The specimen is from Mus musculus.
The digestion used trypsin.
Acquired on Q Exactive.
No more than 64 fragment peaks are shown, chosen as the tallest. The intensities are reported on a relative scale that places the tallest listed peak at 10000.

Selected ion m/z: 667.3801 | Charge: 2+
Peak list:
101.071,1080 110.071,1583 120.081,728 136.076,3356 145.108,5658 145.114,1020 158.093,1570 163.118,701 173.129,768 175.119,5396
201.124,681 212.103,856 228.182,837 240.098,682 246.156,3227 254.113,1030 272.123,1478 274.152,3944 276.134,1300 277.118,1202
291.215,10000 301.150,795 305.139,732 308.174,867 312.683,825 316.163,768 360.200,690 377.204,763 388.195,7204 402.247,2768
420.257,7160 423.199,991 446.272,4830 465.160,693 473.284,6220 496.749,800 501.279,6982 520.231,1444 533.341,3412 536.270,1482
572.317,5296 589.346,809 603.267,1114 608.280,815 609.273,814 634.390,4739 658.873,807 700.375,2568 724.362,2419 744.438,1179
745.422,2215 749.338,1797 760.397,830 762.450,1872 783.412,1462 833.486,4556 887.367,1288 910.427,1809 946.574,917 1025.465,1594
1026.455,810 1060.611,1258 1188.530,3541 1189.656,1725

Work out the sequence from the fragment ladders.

Neutral mass 1332.746 Da (precursor m/z 667.3801, 2+).

y ions read from the C-terminal end; the starting point is water plus a proton (19.018):
y1 291.215: +272.197 = K(+144.10)
y2 420.257: +129.042 = E
y3 533.341: +113.084 = L/I
y4 634.390: +101.049 = T
y5 762.450: +128.060 = Q
y6 833.486: +71.036 = A
y7 946.574: +113.088 = L/I
y8 1060.611: +114.037 = N
The gap from the last y ion to the whole peptide (MH+) is 273.14, which corresponds to E with the terminal +144.10

For the b series, read from the N-terminus and start from a proton (1.007):
b1 274.152: +273.145 = E with the terminal +144.10
b2 388.195: +114.043 = N
b3 501.279: +113.084 = L/I
b4 572.317: +71.038 = A
b5 700.375: +128.058 = Q

We match the spectrum to [+144.1021]-ENLAQTIEK[+144.1021], calculated mass 1332.749 Da. These steps cannot tell L from I.

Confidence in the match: 99%
Peak assignments:
mz,ion
101.07,imm(Q)
145.11,intact tag
246.16,a1
274.15,b1
291.22,y1
301.15,int(AQT)
360.20,a2
388.20,b2
402.25,y2-H2O
420.26,y2
473.28,a3
501.28,b3
533.34,y3
572.32,b4
634.39,y4
658.87,parent-NH3++
700.38,b5
744.44,y5-H2O
745.42,y5-NH3
762.45,y5
783.41,b6-H2O
833.49,y6
946.57,y7
1060.61,y8